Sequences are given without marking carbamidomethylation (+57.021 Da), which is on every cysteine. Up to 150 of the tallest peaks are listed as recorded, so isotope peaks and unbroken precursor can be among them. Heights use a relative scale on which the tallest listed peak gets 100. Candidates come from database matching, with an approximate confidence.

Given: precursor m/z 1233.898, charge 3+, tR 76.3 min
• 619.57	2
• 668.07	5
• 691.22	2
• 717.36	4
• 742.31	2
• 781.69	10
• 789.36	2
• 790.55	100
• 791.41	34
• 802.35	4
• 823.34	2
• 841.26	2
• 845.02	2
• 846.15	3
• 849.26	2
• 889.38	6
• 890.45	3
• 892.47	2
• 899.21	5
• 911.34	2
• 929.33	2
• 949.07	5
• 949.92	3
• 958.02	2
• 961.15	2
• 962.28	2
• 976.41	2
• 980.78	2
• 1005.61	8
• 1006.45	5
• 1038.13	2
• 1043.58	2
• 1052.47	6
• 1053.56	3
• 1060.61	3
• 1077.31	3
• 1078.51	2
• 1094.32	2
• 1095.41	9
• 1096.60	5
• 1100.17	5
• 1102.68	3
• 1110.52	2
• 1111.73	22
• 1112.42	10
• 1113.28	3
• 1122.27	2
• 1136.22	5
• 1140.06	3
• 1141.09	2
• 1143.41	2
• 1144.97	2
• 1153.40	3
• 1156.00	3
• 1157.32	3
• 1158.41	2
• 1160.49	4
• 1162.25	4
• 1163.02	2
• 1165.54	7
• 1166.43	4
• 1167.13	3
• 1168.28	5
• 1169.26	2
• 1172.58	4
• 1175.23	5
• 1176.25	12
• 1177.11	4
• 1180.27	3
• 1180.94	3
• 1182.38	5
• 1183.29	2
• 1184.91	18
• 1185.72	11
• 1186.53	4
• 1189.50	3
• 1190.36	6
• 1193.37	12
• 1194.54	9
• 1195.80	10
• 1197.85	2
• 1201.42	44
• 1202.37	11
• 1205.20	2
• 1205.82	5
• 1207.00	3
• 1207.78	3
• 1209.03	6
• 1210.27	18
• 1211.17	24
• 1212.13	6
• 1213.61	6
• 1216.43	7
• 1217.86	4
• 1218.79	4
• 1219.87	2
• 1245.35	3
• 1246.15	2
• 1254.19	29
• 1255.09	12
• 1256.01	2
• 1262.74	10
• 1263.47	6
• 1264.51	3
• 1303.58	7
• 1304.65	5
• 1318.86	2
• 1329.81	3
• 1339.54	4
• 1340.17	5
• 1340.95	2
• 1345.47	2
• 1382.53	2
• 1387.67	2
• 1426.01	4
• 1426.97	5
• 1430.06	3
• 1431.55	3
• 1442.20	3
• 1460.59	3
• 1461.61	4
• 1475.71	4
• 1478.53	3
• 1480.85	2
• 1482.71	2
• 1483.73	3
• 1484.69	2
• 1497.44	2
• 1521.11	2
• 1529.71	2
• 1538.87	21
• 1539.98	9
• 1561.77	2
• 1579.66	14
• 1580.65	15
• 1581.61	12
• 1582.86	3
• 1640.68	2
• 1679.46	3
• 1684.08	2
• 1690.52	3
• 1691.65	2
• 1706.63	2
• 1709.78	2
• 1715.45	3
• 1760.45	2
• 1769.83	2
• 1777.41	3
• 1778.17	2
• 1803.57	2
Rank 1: SPSANS(+79.97)PQSSAVSPTPDITSEPPGYIYSSNFHAVK (55%) or S(+79.97)PSANSPQSSAVSPTPDITSEPPGYIYSSNFHAVK (30%) or SPS(+79.97)ANSPQSSAVSPTPDITSEPPGYIYSSNFHAVK (10%)
Species: Mus musculus
Peak identities, assuming the first: 790.55: y14 2+, 802.35: y7, 849.26: b8, 889.38: y8, 890.45: y8 13C, 1052.47: y9, 1053.56: y9 13C, 1095.41: b12-H3PO4, 1096.60: b12-H3PO4 13C, 1111.73: y20 2+, 1193.37: b12, 1194.54: b12 13C, 1201.42: p-H3PO4 3+, 1254.19: y23 2+, 1478.53: b15, 1482.71: y13, 1538.87: y29 2+, 1579.66: y14, 1580.65: y14 13C

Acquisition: This one is from Mus musculus. Recorded for this sample: material: hippocampus; time: 9 months of age; extract: TiO2-enriched phosphopeptides. The enzyme used for digestion was trypsin. Tandem mass spectra were obtained on LTQ Orbitrap Elite by means of CID fragmentation. Expect fragment mass errors of up to 0.5 m/z.